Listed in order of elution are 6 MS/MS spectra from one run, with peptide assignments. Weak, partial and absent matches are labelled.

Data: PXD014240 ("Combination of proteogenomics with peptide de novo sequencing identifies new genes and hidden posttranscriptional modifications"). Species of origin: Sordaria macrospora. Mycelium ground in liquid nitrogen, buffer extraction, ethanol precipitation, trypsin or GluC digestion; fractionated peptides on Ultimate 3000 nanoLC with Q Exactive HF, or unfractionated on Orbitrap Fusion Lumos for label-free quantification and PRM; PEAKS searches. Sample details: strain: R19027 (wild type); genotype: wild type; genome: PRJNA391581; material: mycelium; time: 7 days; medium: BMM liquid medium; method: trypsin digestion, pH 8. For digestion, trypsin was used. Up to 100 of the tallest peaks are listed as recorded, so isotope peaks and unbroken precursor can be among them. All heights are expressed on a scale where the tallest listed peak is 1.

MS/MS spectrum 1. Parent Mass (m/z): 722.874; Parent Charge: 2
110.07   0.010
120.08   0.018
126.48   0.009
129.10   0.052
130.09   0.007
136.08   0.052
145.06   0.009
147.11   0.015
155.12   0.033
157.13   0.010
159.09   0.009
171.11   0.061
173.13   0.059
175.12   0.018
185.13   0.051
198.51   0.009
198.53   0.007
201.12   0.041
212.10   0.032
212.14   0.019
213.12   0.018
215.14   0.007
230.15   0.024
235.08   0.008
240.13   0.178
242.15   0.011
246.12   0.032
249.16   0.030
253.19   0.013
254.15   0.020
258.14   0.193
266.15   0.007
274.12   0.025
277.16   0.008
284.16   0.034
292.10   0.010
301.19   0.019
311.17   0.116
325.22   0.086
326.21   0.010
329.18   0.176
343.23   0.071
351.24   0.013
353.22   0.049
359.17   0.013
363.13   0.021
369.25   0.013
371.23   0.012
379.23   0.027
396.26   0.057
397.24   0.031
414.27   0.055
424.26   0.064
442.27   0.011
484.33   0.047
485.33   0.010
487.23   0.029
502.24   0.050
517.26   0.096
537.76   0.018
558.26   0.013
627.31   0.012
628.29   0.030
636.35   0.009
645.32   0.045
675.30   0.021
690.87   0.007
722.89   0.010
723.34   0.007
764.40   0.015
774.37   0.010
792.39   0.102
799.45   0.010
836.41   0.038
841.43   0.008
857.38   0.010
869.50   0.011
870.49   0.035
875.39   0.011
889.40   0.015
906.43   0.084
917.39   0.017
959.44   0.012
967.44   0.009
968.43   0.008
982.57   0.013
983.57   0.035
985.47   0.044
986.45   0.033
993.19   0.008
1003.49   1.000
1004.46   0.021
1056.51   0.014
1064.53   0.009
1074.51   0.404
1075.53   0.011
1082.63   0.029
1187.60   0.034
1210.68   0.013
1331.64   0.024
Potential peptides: {"LGSIAPNFQADTT(-h2o)K": 0.70, "LGSIAPNFQAD(-h2o)TTK": 0.20}
The site of the modification is ambiguous.
Protein match: Thioredoxin domain-containing protein (SMACR_07435, A0A8S8ZLW2)
Fragment ions for the first candidate: F immonium at 120.08; y1-H2O at 129.10; y1-NH3 at 130.09; int. GS at 145.06; y1 at 147.11; int. IA-CO at 157.13; b2 at 171.11; int. SI-CO at 173.13; int. IA at 185.13; int. SI at 201.12; int. PN at 212.10; y2-H2O at 212.14; y2-NH3 at 213.12; y2 at 230.15; b3-H2O at 240.13; b3 at 258.14; int. GSIA at 329.18; a4 at 343.23; b4-H2O at 353.22; int. PNF at 359.17; b4 at 371.23; a5 at 414.27; b5-H2O at 424.26; b5 at 442.27; int. PNFQ at 487.23; y9++ at 502.24; y5 at 517.26; y10++ at 537.76; int. PNFQA at 558.26; y6-H2O at 627.31; y6-NH3 at 628.29; y6 at 645.32; y7-H2O at 774.37; y7 at 792.39; y8-NH3 at 889.40; y8 at 906.43; y9-H2O at 985.47; y9-NH3 at 986.45; y9 at 1003.49; y10-H2O at 1056.51; y10 at 1074.51; y11 at 1187.60; y13 at 1331.64

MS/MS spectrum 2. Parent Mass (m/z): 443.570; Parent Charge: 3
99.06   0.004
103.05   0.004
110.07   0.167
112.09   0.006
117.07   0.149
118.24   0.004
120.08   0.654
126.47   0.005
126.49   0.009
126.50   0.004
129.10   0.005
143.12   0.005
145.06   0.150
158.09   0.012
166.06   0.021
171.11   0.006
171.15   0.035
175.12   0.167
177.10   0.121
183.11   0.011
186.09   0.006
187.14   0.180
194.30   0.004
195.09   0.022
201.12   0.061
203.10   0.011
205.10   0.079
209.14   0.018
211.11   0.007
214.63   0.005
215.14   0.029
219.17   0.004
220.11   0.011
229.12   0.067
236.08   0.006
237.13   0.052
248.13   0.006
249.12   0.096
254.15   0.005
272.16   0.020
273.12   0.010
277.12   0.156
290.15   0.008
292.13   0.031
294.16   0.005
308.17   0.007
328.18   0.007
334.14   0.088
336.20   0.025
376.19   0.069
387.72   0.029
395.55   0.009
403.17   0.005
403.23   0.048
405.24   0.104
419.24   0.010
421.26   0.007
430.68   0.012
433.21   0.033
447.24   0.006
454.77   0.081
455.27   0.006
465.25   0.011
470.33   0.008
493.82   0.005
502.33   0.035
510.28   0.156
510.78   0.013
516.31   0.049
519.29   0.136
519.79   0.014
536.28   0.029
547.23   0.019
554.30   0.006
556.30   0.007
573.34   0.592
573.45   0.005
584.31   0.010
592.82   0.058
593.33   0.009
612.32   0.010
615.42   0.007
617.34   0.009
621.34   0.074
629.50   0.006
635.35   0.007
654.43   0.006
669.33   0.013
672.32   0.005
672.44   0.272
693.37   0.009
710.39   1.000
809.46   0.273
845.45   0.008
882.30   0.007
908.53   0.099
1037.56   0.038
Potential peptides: {"SGFEVVHGLLDR": 0.99}
Modified residues: none
Chemical formula: C59H93N17O18
Matched intensity: 84%
Protein match: phenylalanine--tRNA ligase (SMACR_05125, A0A8S8ZUV8)
Peptide ends: one end was not made by the enzyme
Fragment ions: H immonium at 110.07; R-NH3 immonium at 112.09; a2 at 117.07; F immonium at 120.08; int. GL-CO at 143.12; b2 at 145.06; y1-NH3 at 158.09; int. GL at 171.11; y1 at 175.12; int. GF-CO at 177.10; int. HG at 195.09; int. EV-CO at 201.12; int. GF at 205.10; int. VH-CO at 209.14; int. EV-H2O at 211.11; int. EV at 229.12; int. VH at 237.13; int. FE-CO at 249.12; y2-NH3 at 273.12; int. FE at 277.12; y2 at 290.15; b3 at 292.13; int. VHG at 294.16; int. HGL at 308.17; int. EVV at 328.18; int. GFE at 334.14; int. VVH at 336.20; int. FEV at 376.19; y3 at 403.23; y7++ at 405.24; int. HGLL at 421.26; int. GFEV at 433.21; y8++ at 454.77; y8++ 13C at 455.27; int. EVVH at 465.25; y9-H2O++ at 510.28; y9-H2O++ 13C at 510.78; y4 at 516.31; y9++ at 519.29; y9++ 13C at 519.79; y5-NH3 at 556.30; y5 at 573.34; y10-NH3++ at 584.31; y10++ at 592.82; y10++ 13C at 593.33; y11++ at 621.34; y6-NH3 at 693.37; y6 at 710.39; y7 at 809.46; y8 at 908.53

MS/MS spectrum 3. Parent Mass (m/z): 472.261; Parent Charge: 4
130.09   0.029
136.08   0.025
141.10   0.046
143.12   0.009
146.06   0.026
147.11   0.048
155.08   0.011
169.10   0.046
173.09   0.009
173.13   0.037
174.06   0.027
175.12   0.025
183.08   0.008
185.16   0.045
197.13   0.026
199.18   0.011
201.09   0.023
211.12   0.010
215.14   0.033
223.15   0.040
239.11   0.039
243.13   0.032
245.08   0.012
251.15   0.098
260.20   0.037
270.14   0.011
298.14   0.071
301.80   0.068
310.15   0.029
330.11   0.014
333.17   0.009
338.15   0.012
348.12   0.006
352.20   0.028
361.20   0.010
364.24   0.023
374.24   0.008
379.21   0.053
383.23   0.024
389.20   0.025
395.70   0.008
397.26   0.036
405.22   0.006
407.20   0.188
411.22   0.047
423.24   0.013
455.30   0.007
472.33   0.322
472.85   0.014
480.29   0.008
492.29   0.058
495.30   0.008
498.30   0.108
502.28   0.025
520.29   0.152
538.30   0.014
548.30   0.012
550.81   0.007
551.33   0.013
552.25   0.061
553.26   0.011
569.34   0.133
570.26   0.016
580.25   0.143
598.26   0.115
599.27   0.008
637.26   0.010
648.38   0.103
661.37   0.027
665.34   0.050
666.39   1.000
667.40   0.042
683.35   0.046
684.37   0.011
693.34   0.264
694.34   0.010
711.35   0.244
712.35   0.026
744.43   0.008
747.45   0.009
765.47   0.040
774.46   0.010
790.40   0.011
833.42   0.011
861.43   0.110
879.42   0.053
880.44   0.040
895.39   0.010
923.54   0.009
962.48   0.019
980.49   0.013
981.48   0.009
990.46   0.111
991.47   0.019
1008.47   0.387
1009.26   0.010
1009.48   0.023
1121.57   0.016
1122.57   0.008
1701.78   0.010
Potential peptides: {"EW(diox)LHLPAEIVPATHIK": 0.85}
Modified residues: dioxidation on W2
Chemical formula: C88H136N22O24
Matched intensity: 77%
Protein match: Plectin/eS10 N-terminal domain-containing protein (SMACR_06733, A0A8S8ZTD6)
Fragment ions: y1-NH3 at 130.09; int. PA-CO at 141.10; y1 at 147.11; int. AT-H2O at 155.08; int. PA at 169.10; int. AT at 173.09; int. AE-H2O at 183.08; int. VP at 197.13; int. AE at 201.09; int. TH-CO at 211.12; int. EI-CO at 215.14; int. LH-CO at 223.15; int. TH at 239.11; int. EI at 243.13; int. LH at 251.15; y2 at 260.20; int. PAT at 270.14; int. PAE at 298.14; int. ATH at 310.15; b2-H2O at 330.11; b2 at 348.12; int. THI at 352.20; int. LHL at 364.24; y7++ at 383.23; b6-H2O++ at 395.70; y3 at 397.26; int. PATH at 407.20; int. LPAE at 411.22; int. ATHI at 423.24; y4-H2O at 480.29; y4 at 498.30; int. PATHI at 520.29; y5-H2O at 551.33; y5 at 569.34; b4-H2O at 580.25; b4 at 598.26; b4 13C at 599.27; y6-H2O at 648.38; y6 at 666.39; y6 13C at 667.40; b5-H2O at 693.34; b5-H2O 13C at 694.34; b5 at 711.35; b5 13C at 712.35; y7-H2O at 747.45; y7 at 765.47; b6-H2O at 790.40; b7-H2O at 861.43; b7 at 879.42; a8 at 980.49; b8-H2O at 990.46; b8-H2O 13C at 991.47; b8 at 1008.47; b8 13C at 1009.48; b9 at 1121.57; b9 13C at 1122.57

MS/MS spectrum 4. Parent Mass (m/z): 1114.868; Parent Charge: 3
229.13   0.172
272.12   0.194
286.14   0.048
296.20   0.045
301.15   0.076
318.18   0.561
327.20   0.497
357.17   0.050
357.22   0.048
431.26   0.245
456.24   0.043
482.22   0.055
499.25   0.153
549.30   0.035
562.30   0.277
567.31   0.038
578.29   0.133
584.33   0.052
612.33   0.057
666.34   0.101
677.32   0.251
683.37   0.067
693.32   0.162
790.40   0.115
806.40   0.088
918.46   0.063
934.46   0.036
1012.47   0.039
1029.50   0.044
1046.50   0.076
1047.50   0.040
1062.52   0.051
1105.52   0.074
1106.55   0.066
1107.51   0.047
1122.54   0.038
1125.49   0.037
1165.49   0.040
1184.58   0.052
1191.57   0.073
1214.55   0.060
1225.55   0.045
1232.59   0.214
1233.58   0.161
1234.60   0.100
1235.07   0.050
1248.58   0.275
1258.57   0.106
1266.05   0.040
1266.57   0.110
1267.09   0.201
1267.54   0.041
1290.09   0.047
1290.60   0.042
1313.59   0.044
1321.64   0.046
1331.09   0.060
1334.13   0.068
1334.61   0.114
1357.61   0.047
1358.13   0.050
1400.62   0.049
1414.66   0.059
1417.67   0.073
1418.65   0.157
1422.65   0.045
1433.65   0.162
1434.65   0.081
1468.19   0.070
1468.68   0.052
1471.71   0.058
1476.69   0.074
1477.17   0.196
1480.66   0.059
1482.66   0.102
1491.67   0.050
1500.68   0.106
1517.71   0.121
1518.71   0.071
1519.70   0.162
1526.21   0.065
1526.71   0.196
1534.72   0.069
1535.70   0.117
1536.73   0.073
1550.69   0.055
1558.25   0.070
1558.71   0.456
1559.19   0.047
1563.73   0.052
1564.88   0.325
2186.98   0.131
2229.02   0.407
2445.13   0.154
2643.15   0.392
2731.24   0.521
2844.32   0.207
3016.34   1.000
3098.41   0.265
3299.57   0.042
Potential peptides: {"NIVGDLAQSGSIGHNN(deam)MVTGQGEQQLDM(ox)INGK": 0.35, "NIVGDLAQSGSIGHN(deam)NMVTGQGEQQLDM(ox)INGK": 0.30, "NIVGDLAQSGSIGHNNMVTGQGEQQLDM(ox)INGK via the M+1 peak": 0.15}
Fragment ions for the first candidate: int. VGD at 272.12; int. GDL at 286.14; y3-NH3 at 301.15; y3 at 318.18; b3 at 327.20; int. QLD at 357.17; y4 at 431.26; b5-NH3 at 482.22; b5 at 499.25; y5 at 578.29; b6 at 612.33; b7-NH3 at 666.34; b7 at 683.37; y6 at 693.32; y7 at 806.40; y8 at 934.46; y9 at 1062.52; y11-CH4SO at 1184.58; y10 at 1191.57; y23-NH3++ at 1214.55; y11 at 1248.58; y24++ at 1266.57; y26-NH3++ at 1357.61; y27++ at 1422.65; y13 at 1433.65; y13 13C at 1434.65; y14-NH3 at 1517.71; y14-NH3 13C at 1518.71; y30-CH4SO++ at 1526.21; y30-CH4SO++ 13C at 1526.71; y14 at 1534.72; y30++ at 1558.25; y23 at 2445.13; y25-NH3 at 2643.15; y26 at 2731.24; y27 at 2844.32; y29 at 3016.34; y30-NH3 at 3098.41

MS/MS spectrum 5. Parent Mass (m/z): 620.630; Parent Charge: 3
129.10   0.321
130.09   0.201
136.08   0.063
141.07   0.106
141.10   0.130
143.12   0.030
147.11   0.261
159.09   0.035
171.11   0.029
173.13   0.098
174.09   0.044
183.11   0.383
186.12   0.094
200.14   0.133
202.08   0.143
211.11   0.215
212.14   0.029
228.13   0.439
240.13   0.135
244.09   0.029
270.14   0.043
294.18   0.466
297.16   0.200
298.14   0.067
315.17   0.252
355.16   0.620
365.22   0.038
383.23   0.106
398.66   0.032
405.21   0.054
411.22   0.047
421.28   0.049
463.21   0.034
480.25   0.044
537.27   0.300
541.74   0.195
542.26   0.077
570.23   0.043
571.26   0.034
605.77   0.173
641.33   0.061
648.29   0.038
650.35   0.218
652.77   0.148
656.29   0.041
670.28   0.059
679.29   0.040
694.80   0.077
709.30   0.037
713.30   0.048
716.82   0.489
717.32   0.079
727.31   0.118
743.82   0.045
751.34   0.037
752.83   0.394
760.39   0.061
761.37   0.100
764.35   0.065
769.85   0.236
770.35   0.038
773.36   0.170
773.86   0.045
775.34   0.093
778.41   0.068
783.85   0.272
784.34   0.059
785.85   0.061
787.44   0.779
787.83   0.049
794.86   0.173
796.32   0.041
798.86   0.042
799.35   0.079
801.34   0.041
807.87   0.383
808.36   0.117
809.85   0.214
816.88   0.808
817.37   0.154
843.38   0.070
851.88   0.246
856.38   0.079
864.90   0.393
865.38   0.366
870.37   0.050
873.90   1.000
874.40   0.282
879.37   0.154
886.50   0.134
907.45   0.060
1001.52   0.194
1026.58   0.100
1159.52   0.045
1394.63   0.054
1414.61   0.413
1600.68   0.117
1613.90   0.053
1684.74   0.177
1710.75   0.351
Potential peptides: {"INSIGSETLEQIGGEFK + a calcium ion in place of two protons (+37.947 Da) (site open)": 0.90}
Protein match: Uncharacterized protein (SMACR_05542, A0A8S9A1P9)
Fragment ions: y1-H2O at 129.10; y1-NH3 at 130.09; int. IG-CO at 143.12; y1 at 147.11; int. IG at 171.11; int. NS-CO at 174.09; a2 at 200.14; int. NS at 202.08; b2-NH3 at 211.11; b2 at 228.13; int. GGE at 244.09; y2 at 294.18; b3-H2O at 297.16; b3-NH3 at 298.14; b3 at 315.17; y3-H2O at 405.21; b4-NH3 at 411.22; y4-NH3 at 463.21; y4 at 480.25; y5 at 537.27; y6 at 650.35; y12-H2O++ at 679.29; y13++ at 716.82; y13++ 13C at 717.32; y7-H2O at 760.39; y14-H2O++ at 764.35; y14++ at 773.36; y14++ 13C at 773.86; y7 at 778.41; y15-H2O++ at 807.87; y15-H2O++ 13C at 808.36; y15++ at 816.88; y16-H2O++ at 864.90; y16-NH3++ at 865.38; y16++ at 873.90; y16++ 13C at 874.40; y8 at 907.45; y13-H2O at 1414.61

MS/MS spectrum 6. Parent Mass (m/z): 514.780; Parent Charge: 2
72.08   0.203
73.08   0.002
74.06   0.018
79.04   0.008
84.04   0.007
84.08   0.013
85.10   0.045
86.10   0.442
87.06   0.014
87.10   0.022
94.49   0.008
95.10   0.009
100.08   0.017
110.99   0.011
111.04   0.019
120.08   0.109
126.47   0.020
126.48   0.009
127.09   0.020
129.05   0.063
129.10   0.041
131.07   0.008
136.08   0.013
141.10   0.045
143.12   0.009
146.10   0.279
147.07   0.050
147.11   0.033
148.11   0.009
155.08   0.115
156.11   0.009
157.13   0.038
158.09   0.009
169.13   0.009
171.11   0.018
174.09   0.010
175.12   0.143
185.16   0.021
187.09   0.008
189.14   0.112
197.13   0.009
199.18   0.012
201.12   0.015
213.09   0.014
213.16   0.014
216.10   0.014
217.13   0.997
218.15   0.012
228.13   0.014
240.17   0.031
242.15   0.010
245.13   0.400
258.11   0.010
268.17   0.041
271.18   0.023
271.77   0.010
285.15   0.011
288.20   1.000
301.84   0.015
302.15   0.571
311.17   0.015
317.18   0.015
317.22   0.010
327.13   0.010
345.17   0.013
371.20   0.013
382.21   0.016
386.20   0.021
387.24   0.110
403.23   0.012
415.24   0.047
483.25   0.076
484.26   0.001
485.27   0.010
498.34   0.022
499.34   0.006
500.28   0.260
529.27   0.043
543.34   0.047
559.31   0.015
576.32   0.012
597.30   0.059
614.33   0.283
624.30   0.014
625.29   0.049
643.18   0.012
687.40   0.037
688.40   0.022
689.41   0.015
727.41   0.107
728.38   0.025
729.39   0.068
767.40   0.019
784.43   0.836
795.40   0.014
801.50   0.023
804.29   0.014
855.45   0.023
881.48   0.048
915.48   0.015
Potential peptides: {"(+26)-FAGLNPDIR": 0.85}
Modified residues: an acetaldehyde adduct on the N-terminus
Matched intensity: 78%
Fragment ions: L/I immonium at 86.10; N immonium at 87.06; L/I immonium 13C at 87.10; F immonium at 120.08; int. GL-CO at 143.12; a1 at 146.10; y1-NH3 at 158.09; int. GL at 171.11; b1 at 174.09; y1 at 175.12; int. PD at 213.09; a2 at 217.13; int. LN at 228.13; int. AGL at 242.15; b2 at 245.13; y2-NH3 at 271.18; int. GLN at 285.15; y2 at 288.20; b3 at 302.15; int. NPD at 327.13; int. GLNP at 382.21; y3-NH3 at 386.20; a4 at 387.24; y3 at 403.23; b4 at 415.24; y4-NH3 at 483.25; y4-NH3 13C at 484.26; y4 at 500.28; b5 at 529.27; y5-NH3 at 597.30; y5 at 614.33; y6 at 727.41; y7-NH3 at 767.40; y7 at 784.43